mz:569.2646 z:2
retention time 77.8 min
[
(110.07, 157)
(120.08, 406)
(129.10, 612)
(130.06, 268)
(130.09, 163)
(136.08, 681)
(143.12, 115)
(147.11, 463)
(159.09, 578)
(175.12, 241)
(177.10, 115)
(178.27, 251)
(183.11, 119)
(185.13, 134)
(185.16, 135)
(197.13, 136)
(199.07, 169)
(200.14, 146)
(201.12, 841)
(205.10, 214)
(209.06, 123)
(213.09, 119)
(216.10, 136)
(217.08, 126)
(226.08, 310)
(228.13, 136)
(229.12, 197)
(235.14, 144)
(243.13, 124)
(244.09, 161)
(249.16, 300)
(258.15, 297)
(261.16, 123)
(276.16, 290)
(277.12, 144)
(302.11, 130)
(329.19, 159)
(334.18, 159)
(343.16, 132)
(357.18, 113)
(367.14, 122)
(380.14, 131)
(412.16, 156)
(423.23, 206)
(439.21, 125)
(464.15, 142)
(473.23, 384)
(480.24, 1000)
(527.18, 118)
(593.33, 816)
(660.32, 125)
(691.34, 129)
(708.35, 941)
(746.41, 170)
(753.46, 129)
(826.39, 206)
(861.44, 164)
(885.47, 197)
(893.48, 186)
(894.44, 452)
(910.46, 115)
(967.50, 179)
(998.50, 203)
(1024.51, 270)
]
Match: ENWDIGFEK
Confidence in the match: 99%
Could also be: none found
Elemental formula: C52H72N12O17; Precursor mass error: +0.7 ppm; Source protein: Cytosol aminopeptidase domain-containing protein (g.27273, A0A1B6GLC1); Residues: 101-109; Observed mass: 1136.515 Da; Order not fixed by the main ion series: E1-N2
Identified fragments: 120.08 (immonium F), 129.10 (y1-H2O), 130.09 (y1-NH3), 147.11 (y1), 159.09 (immonium W), 177.10 (internal GF-CO), 201.12 (internal DI-CO), 205.10 (internal GF), 216.10 (a2), 226.08 (b2-H2O), 229.12 (internal DI), 244.09 (b2), 258.15 (y2-H2O), 276.16 (y2), 302.11 (internal WD), 412.16 (b3-H2O), 423.23 (y3), 439.21 (y7-NH3++), 480.24 (y4), 527.18 (b4-H2O), 593.33 (y5), 691.34 (y6-NH3), 708.35 (y6), 894.44 (y7)

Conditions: Sample conditions: organism: Cuerna striata; material: spermatostyles (pooled from several males); extract: SDS-PAGE gel slice, in-gel tryptic digest; fraction: gel slice 3. The proteins were cleaved with trypsin. The instrument used was Orbitrap Fusion Lumos.